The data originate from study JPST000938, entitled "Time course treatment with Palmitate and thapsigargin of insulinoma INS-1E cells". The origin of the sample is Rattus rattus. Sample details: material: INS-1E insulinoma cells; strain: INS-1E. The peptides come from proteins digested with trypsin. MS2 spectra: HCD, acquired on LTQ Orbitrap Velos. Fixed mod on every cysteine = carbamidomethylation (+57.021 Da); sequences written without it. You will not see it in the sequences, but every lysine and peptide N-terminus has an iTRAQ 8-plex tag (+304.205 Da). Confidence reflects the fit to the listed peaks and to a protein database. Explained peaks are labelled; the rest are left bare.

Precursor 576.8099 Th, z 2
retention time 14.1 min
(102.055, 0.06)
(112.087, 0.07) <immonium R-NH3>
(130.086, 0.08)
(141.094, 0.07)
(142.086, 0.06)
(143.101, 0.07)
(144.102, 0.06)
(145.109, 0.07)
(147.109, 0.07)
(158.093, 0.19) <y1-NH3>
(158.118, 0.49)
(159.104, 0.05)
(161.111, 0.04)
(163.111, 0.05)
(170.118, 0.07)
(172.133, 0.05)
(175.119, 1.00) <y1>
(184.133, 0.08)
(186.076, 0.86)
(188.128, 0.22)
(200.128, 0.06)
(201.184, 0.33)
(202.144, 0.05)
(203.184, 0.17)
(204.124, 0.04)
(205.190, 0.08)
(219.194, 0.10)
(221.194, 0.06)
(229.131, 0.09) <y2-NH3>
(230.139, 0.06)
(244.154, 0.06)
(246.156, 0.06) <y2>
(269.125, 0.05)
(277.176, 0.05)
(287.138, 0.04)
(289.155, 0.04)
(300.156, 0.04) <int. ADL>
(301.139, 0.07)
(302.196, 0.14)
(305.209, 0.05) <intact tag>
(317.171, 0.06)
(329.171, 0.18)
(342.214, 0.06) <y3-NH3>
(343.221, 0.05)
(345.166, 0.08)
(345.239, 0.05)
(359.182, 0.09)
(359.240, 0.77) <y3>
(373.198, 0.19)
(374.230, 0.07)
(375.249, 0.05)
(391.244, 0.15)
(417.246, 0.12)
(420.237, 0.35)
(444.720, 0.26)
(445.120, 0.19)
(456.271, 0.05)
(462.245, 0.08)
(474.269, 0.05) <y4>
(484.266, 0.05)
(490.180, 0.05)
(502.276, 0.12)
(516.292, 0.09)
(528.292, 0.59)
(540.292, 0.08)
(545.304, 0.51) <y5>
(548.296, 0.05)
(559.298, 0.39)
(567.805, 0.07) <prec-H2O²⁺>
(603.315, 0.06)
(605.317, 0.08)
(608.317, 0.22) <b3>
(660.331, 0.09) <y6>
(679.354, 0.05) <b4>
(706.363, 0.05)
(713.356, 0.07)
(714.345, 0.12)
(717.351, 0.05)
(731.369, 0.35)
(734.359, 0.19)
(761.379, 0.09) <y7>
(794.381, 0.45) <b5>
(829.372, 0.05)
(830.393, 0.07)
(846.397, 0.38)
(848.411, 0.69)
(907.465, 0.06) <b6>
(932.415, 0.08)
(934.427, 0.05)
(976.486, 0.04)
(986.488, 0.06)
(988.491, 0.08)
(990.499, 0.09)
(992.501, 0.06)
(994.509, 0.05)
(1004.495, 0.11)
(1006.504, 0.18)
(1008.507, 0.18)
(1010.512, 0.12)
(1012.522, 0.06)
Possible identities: {"STDADLAR": 0.99}
PTMs: only the fixed ones
Molecular formula: C40[13C]7H81N14[15N]O18
Bonds covered: 7 of 7
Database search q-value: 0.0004
Protein: C-Maf-inducing protein (Cmip, A0A0G2JYB9)
Neutral mass: 1151.605 Da
Stretches of unproven order: none
Likely co-fragmented peptide: DQGELER (2+, m/z 575.80): 417.25 -> y3 | 548.30 -> b2 | 603.32 -> y5 | 605.32 -> b3 | 731.37 -> y6 | 734.36 -> b4 | 976.49 -> b6